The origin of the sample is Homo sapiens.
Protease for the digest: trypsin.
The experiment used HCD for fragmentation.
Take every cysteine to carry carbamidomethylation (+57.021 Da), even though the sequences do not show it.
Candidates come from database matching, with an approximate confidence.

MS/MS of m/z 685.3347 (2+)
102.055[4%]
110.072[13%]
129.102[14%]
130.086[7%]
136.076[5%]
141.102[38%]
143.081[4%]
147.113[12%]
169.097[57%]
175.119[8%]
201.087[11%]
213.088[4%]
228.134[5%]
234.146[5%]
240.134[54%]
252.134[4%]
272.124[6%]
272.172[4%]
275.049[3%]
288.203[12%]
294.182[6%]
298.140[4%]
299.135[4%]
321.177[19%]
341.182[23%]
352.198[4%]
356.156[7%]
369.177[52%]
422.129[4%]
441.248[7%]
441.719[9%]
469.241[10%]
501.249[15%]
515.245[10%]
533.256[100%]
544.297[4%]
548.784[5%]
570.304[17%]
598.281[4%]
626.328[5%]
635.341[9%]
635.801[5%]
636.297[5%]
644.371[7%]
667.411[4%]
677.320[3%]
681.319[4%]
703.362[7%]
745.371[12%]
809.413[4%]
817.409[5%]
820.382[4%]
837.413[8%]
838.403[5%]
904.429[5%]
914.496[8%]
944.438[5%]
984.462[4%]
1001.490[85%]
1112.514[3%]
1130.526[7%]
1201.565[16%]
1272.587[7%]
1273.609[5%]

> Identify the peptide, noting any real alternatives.
  PAAEPSNGIPDSSK [99%]

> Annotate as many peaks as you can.
147.113	y1
234.146	y2
321.177	y3
533.256	y5
703.362	y7
817.409	y8
904.429	y9
1001.490	y10
501.249	y10++
1130.526	y11
1201.565	y12
169.097	b2
240.134	b3
369.177	b4
837.413	b9
129.102	y1-H2O
130.086	y1-NH3
515.245	y5-H2O
984.462	y10-NH3
1112.514	y11-H2O
820.382	b9-NH3
141.102	a2
341.182	a4
809.413	a9
143.081	AA internal
201.087	AE internal
213.088	PD internal
272.124	AAE internal
298.140	AEP internal
299.135	PSN internal
356.156	PSNG internal
469.241	PSNGI internal
102.055	imm(E)

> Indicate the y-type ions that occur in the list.
y1, y2, y3, y5, y7, y8, y9, y10, y11 and y12.